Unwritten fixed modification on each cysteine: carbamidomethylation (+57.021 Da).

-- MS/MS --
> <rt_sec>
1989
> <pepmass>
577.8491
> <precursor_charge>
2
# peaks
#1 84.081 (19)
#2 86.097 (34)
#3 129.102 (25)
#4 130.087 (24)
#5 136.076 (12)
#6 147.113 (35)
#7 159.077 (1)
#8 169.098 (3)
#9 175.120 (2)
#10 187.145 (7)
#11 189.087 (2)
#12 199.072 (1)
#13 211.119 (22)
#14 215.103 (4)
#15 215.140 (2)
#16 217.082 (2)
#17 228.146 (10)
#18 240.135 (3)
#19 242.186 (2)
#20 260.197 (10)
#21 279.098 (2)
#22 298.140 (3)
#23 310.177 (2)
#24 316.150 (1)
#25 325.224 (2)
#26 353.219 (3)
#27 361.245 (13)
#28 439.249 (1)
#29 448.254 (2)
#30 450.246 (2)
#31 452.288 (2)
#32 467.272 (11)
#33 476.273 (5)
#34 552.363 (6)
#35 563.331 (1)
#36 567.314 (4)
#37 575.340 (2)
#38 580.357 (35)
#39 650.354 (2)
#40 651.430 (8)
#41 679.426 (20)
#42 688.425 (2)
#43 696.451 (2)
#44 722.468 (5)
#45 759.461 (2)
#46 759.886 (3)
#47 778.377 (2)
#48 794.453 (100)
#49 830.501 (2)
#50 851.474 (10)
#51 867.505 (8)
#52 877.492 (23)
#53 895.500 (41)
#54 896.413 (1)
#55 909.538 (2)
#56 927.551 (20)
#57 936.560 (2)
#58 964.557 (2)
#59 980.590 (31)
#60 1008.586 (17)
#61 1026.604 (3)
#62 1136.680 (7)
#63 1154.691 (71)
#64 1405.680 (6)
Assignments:
- immonium K-NH3, 84.081
- immonium L/I, 86.097
- y1-H2O, 129.102
- y1-NH3, 130.087
- y1, 147.113
- PA internal, 169.098
- TL-CO internal, 187.145
- DT-CO internal, 189.087
- DT-H2O internal, 199.072
- b2-NH3, 211.119
- VD internal, 215.103
- TL internal, 215.140
- DT internal, 217.082
- b2, 228.146
- PAA internal, 240.135
- y2-H2O, 242.186
- y2, 260.197
- VDT-H2O internal, 298.140
- VDT internal, 316.150
- PAAI internal, 353.219
- y3, 361.245
- b9-H2O 2+, 439.249
- b9 2+, 448.254
- b5-NH3, 450.246
- PAAIV internal, 452.288
- b5, 467.272
- y4, 476.273
- a6, 552.363
- b6-NH3, 563.331
- PAAIVD internal, 567.314
- y5, 575.340
- b6, 580.357
- a7, 651.430
- b7, 679.426
- y6, 688.425
- y7, 759.461
- b8, 794.453
- y8, 830.501
- a9, 867.505
- b9-H2O, 877.492
- b9, 895.500
- y9-H2O, 909.538
- y9, 927.551
- a10, 980.590
- b10, 1008.586
- precursor, 1154.691
Assignment: ARPAAIVDTLK (0.99)
Source protein: Uncharacterized protein (FUT82_06750, A0A0B7GW28) | Location: 212-222 | Measured neutral mass: 1153.684 Da | Residues the ladder does not order: A1-R2

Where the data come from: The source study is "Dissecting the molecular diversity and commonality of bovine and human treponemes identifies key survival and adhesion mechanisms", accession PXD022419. The sample: organism: Treponema phagedenis; material: cell pellet. Digest: trypsin. Data acquired on Q Exactive.